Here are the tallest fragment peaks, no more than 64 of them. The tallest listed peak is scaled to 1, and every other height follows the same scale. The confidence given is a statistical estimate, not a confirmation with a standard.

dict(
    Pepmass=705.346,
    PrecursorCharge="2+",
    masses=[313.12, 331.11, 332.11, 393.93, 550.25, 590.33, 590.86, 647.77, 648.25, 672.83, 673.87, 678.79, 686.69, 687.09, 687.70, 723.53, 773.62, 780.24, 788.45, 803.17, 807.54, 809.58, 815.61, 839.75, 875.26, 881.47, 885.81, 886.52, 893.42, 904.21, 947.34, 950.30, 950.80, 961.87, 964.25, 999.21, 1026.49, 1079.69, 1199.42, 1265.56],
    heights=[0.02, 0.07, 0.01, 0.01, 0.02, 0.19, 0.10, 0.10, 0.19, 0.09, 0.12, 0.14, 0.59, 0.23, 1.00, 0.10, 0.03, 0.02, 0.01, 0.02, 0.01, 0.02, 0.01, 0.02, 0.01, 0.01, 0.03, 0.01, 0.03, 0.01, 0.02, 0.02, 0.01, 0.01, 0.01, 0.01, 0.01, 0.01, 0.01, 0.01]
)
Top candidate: DDYGVMVLADRR [high, 90%]
Explained intensity: 16% | Source protein: General transcription and DNA repair factor IIH helicase subunit XPD/RAD3 (RAD3, P06839) | Location: 674-685 | Taxon: Saccharomyces cerevisiae | Measured neutral mass: 1408.677 Da | Order taken from the database: Y3-V5, M6-L8, A9-D10
Interpreted peaks: 648.25 (y11++), 590.33 (y10++), 331.11 (y2), 893.42 (b8), 947.34 (b9-NH3), 550.25 (b5)

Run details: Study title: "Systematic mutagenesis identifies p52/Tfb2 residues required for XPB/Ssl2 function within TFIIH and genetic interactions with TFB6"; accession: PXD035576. The sample comes from Saccharomyces cerevisiae. The sample: material: Rad3-protein A immunoprecipitate (TFIIH) from whole-cell extract; medium: CSM minus leucine; extract: IgG pull-down, TEV elution, trypsin digest. The protease here was trypsin. The mass spectrometer used for acquisition was Orbitrap Eclipse. Fragment m/z values are accurate only to about 0.5.